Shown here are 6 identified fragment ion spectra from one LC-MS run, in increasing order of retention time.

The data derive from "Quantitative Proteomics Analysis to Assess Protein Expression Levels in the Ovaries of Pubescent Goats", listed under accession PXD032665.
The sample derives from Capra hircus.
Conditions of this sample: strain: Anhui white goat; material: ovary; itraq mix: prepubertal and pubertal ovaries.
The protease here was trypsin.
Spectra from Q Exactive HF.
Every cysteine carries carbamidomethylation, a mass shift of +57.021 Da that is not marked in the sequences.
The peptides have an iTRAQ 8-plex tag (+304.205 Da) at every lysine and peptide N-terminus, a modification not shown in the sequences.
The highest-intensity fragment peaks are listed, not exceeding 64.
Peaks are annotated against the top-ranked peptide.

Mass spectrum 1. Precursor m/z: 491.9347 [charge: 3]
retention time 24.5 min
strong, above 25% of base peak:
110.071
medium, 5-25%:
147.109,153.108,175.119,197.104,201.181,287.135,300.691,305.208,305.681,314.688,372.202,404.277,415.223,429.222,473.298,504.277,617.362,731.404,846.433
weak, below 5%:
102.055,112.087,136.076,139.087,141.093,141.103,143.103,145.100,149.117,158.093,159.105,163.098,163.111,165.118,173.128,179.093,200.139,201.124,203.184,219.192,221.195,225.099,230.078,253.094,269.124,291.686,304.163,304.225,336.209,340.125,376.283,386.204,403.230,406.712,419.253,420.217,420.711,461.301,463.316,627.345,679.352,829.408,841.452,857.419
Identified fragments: 175.119: y1; 304.163: y2; 403.230: y3; 504.277: y4; 617.362: y5; 731.404: y6; 846.433: y7; 404.277: b1; 314.688: b3(2+); 372.202: b4(2+); 429.222: b5(2+); 158.093: y1-17; 287.135: y2-17; 386.204: y3-17; 829.408: y7-17; 473.298: b2-18; 305.681: b3-18(2+); 420.217: b5-18(2+); 420.711: b5-17(2+); 376.283: a1; 463.316: a2; 173.128: int. TV-28; 197.104: int. SH-28; 201.124: int. TV; 225.099: int. SH; 230.078: int. DN; 253.094: int. HD; 340.125: int. SHD; 102.055: imm(E); 110.071: imm(H); 112.087: imm(R-17)
Best candidate: VSHDNLTVER
Assignment confidence: 0.99
Alternative assignments: -
Elemental formula: C55[13C]7H104N19[15N]O21; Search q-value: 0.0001

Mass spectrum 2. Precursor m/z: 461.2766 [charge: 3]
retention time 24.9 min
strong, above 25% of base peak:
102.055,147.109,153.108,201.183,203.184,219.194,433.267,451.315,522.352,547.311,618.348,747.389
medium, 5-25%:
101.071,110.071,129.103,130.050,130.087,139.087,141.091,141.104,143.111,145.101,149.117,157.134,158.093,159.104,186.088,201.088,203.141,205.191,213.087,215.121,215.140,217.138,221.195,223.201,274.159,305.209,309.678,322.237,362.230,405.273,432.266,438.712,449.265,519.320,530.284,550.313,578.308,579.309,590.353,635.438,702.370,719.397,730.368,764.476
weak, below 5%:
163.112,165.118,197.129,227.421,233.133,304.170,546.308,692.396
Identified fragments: 451.315: y1; 522.352: y2; 635.438: y3; 764.476: y4; 433.267: b1; 547.311: b2; 618.348: b3; 747.389: b4; 530.284: b2-17; 730.368: b4-17; 405.273: a1; 519.320: a2; 590.353: a3; 719.397: a4; 158.093: int. NA-28; 186.088: int. NA; 201.088: int. AE; 101.071: imm(Q); 102.055: imm(E); 305.209: tag ion
Best candidate: QNAELAK
Assignment confidence: 0.99
Alternative assignments: -
Elemental formula: C46[13C]14H104N16[15N]2O18; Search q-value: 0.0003

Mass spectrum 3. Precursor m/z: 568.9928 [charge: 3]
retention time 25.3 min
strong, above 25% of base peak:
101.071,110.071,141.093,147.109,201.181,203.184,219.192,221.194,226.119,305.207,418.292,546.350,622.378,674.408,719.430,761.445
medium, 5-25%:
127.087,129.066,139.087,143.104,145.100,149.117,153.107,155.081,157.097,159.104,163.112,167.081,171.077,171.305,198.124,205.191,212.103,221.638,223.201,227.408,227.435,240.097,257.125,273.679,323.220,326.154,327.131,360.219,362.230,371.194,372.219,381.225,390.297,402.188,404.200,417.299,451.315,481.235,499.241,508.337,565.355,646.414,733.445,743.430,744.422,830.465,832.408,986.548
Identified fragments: 451.315: y1; 508.337: y2; 565.355: y3; 622.378: y4; 719.430: y5; 360.219: y5(2+); 418.292: b1; 546.350: b2; 674.408: b3; 761.445: b4; 986.548: b6; 830.465: y6-17; 743.430: b4-18; 390.297: a1; 646.414: a3; 733.445: a4; 127.087: int. PG-28; 155.081: int. PG; 212.103: int. PGG; 226.119: int. PQ; 257.125: int. QQ; 101.071: imm(Q)
Best candidate: IQQSPQPGGGK
Assignment confidence: 0.90
Alternative assignments: -
Elemental formula: C60[13C]14H125N21[15N]2O22; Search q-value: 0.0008

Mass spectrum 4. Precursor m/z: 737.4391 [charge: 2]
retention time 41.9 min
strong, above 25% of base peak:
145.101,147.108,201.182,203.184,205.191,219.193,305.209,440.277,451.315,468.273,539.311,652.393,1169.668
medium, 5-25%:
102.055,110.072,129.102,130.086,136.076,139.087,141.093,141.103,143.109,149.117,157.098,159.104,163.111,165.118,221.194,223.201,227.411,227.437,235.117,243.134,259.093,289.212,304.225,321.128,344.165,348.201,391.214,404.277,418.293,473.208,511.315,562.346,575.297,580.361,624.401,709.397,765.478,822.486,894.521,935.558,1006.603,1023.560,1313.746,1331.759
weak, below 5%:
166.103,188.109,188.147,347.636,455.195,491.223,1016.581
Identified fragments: 451.315: y1; 580.361: y2; 709.397: y3; 822.486: y4; 935.558: y5; 1006.603: y6; 468.273: b1; 539.311: b2; 652.393: b3; 765.478: b4; 894.521: b5; 1023.560: b6; 562.346: y2-18; 440.277: a1; 511.315: a2; 624.401: a3; 102.055: imm(E); 136.076: imm(Y); 305.209: tag ion
Best candidate: YALLEEK
Assignment confidence: 0.99
Alternative assignments: -
Elemental formula: C54[13C]14H112N14[15N]2O19; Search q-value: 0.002

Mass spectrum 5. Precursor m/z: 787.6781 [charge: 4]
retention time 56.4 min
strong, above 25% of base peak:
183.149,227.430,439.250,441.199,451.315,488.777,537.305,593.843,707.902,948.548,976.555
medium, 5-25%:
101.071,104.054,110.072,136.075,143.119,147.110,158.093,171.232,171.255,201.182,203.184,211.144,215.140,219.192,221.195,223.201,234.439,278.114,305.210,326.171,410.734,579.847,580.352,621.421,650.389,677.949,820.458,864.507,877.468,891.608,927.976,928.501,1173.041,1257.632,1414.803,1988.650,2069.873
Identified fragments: 451.315: y1; 621.421: y3; 864.507: y5; 820.458: b4; 410.734: b4(2+); 877.468: b5; 439.250: b5(2+); 976.555: b6; 488.777: b6(2+); 537.305: b7(2+); 593.843: b8(2+); 650.389: b9(2+); 1414.803: b10; 707.902: b10(2+); 948.548: a6; 183.149: int. PL-28; 211.144: int. PL; 326.171: int. LDP; 441.199: int. DPID; 101.071: imm(Q); 104.054: imm(M); 305.210: tag ion
Best candidate: RFPDGVPLLDPIDDMGIQDQGLK
Assignment confidence: 0.90
Alternative assignments: -
Elemental formula: C126[13C]14H227N35[15N]2O42S; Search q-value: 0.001

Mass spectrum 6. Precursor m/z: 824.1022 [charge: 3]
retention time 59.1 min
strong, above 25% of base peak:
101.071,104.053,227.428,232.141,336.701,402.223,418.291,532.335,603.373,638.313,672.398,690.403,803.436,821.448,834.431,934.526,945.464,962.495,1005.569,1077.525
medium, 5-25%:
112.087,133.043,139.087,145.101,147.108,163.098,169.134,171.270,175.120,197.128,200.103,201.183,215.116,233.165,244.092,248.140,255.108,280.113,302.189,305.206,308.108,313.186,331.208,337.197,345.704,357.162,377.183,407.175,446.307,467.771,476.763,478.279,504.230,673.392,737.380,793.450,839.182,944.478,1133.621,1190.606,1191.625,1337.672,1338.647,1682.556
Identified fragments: 175.120: y1; 232.141: y2; 331.208: y3; 478.279: y4; 638.313: y5; 737.380: y6; 834.431: y7; 962.495: y8; 1077.525: y9; 1190.606: y10; 1337.672: y11; 418.291: b1; 532.335: b2; 603.373: b3; 690.403: b4; 821.448: b5; 934.526: b6; 1005.569: b7; 1133.621: b8; 215.116: y2-17; 945.464: y8-17; 672.398: b4-18; 673.392: b4-17; 803.436: b5-18; 793.450: a5; 169.134: int. PV-28; 197.128: int. PV; 200.103: int. AQ; 244.092: int. DQ; 280.113: int. CF-28; 308.108: int. CF; 313.186: int. LAQ; 357.162: int. PVC; 407.175: int. VCF; 504.230: int. PVCF; 101.071: imm(Q); 104.053: imm(M); 112.087: imm(R-17); 133.043: imm(C(cam))
Best candidate: INASMLAQFIDQPVCFVGR
Assignment confidence: 0.99
Alternative assignments: -
Elemental formula: C103[13C]7H176N29[15N]O30S2; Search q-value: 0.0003